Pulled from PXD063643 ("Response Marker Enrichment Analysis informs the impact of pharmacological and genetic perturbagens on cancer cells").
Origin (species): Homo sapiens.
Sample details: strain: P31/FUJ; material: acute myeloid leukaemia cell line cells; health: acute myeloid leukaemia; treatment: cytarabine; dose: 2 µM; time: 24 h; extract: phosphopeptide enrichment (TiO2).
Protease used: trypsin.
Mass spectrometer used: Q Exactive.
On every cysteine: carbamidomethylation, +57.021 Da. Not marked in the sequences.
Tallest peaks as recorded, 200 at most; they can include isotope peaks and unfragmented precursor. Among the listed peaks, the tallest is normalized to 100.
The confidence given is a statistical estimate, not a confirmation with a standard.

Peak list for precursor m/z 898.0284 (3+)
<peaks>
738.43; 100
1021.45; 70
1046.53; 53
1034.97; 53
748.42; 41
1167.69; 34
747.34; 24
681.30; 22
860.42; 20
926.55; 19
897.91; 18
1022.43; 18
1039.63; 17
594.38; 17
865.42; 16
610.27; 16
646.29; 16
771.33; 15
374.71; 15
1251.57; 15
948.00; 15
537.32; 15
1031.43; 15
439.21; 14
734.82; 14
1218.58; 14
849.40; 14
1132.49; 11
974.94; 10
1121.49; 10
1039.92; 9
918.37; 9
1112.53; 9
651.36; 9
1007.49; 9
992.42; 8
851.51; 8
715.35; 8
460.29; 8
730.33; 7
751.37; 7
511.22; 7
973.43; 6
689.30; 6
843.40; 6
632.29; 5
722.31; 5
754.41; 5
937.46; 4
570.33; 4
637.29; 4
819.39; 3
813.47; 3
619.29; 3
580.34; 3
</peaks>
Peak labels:
537.32: y5+
651.36: y7+
748.42: y8+
374.71: y8++
747.34: b6+
860.42: b7+
1007.49: b8+
1251.57: b10+
730.33: b6-NH3+
843.40: b7-NH3+
Leading candidate: QRPSYDIFEDS[Phospho]DDS[Phospho]EPGGPPAPR
P(correct): 90%
PTMs: phosphorylation on S11 and phosphorylation on S14 | Precursor error: +3.9 ppm | Order not fixed by the main ion series: Q1-D6, E9-D10, S11-E15, P19-R23